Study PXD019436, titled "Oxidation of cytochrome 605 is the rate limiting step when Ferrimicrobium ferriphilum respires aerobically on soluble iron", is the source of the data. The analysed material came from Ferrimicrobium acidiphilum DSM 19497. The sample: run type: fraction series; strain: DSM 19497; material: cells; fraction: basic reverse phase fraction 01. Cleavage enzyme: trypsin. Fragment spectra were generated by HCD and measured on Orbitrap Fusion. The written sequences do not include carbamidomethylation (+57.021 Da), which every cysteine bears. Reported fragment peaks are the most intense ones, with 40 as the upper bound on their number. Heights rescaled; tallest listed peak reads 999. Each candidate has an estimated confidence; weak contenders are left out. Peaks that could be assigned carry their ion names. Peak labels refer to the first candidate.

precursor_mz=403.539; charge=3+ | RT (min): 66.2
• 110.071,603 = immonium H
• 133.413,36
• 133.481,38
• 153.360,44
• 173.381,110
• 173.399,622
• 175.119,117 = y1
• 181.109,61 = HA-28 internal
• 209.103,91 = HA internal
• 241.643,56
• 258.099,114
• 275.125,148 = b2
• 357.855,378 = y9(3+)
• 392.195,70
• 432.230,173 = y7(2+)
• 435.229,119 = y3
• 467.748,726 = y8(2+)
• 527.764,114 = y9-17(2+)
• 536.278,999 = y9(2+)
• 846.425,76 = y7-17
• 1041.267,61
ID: HHASANRPYR [99%]
Molecular formula: C51H77N21O14
Matched intensity: 76%
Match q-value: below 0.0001
Species: Ferrimicrobium acidiphilum
Measured neutral mass: 1207.595 Da